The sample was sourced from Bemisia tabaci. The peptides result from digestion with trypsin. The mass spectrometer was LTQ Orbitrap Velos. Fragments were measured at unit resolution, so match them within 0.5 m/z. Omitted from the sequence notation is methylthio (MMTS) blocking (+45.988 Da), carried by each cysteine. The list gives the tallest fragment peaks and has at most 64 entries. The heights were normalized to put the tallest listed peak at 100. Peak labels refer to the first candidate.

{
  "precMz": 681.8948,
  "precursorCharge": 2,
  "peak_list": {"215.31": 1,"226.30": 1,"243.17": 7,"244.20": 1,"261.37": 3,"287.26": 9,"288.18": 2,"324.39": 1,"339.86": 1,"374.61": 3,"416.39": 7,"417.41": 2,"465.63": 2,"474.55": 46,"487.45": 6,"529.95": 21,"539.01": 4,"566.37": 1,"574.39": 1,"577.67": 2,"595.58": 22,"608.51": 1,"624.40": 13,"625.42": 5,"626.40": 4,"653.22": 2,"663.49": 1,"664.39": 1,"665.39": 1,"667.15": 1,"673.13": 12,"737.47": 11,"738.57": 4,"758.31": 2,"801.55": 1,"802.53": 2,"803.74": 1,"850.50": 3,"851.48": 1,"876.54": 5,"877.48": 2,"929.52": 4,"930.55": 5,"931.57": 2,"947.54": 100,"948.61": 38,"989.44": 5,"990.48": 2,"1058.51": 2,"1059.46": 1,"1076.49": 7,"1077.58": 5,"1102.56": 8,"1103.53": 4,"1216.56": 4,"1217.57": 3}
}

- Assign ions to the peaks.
  261.37: y2+, 487.45: y4+, 624.40: y5+, 737.47: y6+, 850.50: y7+, 947.54: y8+, 474.55: y8++, 1076.49: y9+, 539.01: y9++, 595.58: y10++, 287.26: b2+, 416.39: b3+, 876.54: b7+, 989.44: b8+, 1102.56: b9+, 1216.56: b10+, 243.17: y2-H2O+, 929.52: y8-H2O+, 930.55: y8-NH3+, 1058.51: y9-H2O+, 529.95: y9-H2O++, 673.13: precursor-H2O++, 417.41: b3+ 13C, 625.42: y5+ 13C, 738.57: y6+ 13C, 851.48: y7+ 13C, 877.48: b7+ 13C, 931.57: y8-NH3+ 13C, 948.61: y8+ 13C, 990.48: b8+ 13C, 1059.46: y9-H2O+ 13C, 1077.58: y9+ 13C, 1103.53: b9+ 13C, 1217.57: b10+ 13C

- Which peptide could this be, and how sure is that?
  [Acetyl]-MLEPILHLLNK, 0.99

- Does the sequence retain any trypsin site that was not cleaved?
  It has none.